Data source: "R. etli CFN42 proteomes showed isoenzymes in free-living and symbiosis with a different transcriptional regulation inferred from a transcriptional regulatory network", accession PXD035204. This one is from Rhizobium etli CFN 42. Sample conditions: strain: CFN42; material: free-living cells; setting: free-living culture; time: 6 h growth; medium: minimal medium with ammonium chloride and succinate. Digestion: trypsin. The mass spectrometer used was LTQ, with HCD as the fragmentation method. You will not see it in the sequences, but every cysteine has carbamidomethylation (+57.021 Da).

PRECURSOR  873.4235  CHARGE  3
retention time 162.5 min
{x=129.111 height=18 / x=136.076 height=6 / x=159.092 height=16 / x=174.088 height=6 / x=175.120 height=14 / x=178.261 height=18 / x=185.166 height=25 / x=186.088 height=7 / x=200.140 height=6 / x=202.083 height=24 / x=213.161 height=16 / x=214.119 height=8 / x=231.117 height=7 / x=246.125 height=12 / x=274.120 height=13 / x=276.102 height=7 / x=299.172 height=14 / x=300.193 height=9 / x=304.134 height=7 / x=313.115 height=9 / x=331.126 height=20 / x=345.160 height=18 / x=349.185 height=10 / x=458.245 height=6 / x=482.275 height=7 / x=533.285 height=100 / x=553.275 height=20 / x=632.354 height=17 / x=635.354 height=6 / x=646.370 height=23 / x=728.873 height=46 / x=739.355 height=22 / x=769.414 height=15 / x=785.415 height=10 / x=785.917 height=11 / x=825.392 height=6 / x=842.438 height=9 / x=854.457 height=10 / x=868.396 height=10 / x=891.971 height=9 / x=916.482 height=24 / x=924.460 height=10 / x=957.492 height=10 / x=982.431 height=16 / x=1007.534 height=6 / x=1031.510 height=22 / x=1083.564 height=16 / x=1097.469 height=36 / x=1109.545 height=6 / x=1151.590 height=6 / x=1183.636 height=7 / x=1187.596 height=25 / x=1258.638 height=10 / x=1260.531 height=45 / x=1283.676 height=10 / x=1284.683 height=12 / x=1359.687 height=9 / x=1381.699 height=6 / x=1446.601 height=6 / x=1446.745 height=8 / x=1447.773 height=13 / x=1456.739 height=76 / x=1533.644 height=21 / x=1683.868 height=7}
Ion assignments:
174.088  a2
175.120  y1
202.083  b2
214.119  int. VN
231.117  int. VM
276.102  int. AGM(ox)
304.134  int. GM(ox)V
313.115  b3-H2O
331.126  b3
345.160  int. MVN
458.245  int. MVNL
533.285  y5
632.354  y6
728.873  y14++
769.414  y7
785.415  y15++
785.917  y15++ iso1
842.438  y16++
891.971  y17++
916.482  y8
957.492  y18++
1031.510  y9
1187.596  y11
1258.638  y12
1359.687  y13
1456.739  y14
1683.868  y16
Possible peptides:
1. NSEAGM(ox)VMVNLPTAGVDFHVPFGGR: strong
Precursor error: +2.6 ppm | Explained intensity: 51% | Bond coverage: 16 of 24 | Organism: Rhizobium etli | Observed mass: 2617.249 Da | Order not fixed by the main ion series: N1-S2, A4-V7, G15-V16, P21-G24